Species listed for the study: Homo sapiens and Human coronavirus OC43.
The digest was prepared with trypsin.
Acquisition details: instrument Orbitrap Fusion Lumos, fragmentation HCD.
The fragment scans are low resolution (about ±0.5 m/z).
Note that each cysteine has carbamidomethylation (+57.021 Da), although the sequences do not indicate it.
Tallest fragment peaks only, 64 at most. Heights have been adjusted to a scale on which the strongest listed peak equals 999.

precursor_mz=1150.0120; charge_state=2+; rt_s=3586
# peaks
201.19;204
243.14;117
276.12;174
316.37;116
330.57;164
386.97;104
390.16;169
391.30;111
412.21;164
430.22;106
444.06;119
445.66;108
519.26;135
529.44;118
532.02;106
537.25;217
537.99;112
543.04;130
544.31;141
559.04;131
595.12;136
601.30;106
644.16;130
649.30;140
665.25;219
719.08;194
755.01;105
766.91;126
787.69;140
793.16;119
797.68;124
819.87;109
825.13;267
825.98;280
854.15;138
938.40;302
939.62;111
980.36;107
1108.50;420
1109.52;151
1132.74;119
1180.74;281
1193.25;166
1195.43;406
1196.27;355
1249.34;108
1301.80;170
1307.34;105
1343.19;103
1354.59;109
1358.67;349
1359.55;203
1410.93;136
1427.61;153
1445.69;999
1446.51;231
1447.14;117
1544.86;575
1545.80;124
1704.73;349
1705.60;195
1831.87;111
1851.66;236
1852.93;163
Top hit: MAGSTFCVSYSGLLCQFNEK [confident, 99%]
Formula: C99H151N25O32S3
Calculated monoisotopic mass: 2298.0119 Da
Error: -1.1 ppm
Cleavages seen: 12 of 19
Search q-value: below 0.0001
Protein: WD repeat-containing protein 62 (WDR62, O43379)
Protein positions: 265-284
Order taken from the database: M1-T5, G12-L13, L14-C15, E19-K20
Identified fragments: y2 (276.12), y3 (390.16), y4 (537.25), y5 (665.25), y7 (938.40), y9 (1108.50), y10 (1195.43), y11 (1358.67), y12 (1445.69), y13 (1544.86), y14 (1704.73), y15 (1851.66), b6 (595.12), y4-H2O (519.26), y12-H2O (1427.61), b5-H2O (430.22), y9 M+1 (1109.52), y10 M+1 (1196.27), y11 M+1 (1359.55), y12 M+1 (1446.51), y13 M+1 (1545.80), y14 M+1 (1705.60)